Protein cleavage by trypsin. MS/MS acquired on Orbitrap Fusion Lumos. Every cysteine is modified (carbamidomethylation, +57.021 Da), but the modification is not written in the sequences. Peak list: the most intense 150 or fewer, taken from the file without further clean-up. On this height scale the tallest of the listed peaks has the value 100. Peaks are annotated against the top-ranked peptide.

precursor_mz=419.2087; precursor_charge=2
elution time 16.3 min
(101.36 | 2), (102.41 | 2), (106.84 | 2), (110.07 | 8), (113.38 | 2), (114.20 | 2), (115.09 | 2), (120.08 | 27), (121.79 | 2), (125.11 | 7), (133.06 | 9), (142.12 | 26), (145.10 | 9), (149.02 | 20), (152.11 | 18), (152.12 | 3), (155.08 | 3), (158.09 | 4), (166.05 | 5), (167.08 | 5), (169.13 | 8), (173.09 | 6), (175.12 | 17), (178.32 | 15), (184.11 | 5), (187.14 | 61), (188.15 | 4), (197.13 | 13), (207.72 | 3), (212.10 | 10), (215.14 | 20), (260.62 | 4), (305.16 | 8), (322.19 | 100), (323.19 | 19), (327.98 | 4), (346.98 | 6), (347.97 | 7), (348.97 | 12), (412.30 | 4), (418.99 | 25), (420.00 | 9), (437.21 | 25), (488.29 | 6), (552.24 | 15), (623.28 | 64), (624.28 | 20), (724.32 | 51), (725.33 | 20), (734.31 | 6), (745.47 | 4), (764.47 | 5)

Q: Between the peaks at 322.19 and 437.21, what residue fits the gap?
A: With a residue mass of 115.03, aspartate (D) matches the gap of 115.02.

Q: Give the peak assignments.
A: y1 +R = 175.12, y2 +F = 322.19, y3 +D = 437.21, y4 +D = 552.24, y5 +A = 623.28, y6 +T = 724.32, b2 +LT = 215.14, y1-17 = 158.09, y2-17 = 305.16, b2-18 = 197.13, a2 = 187.14, int(TA-28) = 145.10, int(TA-18) = 155.08, int(TA) = 173.09, immonium F = 120.08, a2 13C = 188.15, y2 13C = 323.19, y5 13C = 624.28, y6 13C = 725.33

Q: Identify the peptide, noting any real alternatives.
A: LTADDFR
Probability correct: 99%

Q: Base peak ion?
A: The ion observed at m/z 322.19 is y2. It represents the last 2 residues (FR), charge 1+.

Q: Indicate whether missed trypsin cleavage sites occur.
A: The peptide contains none.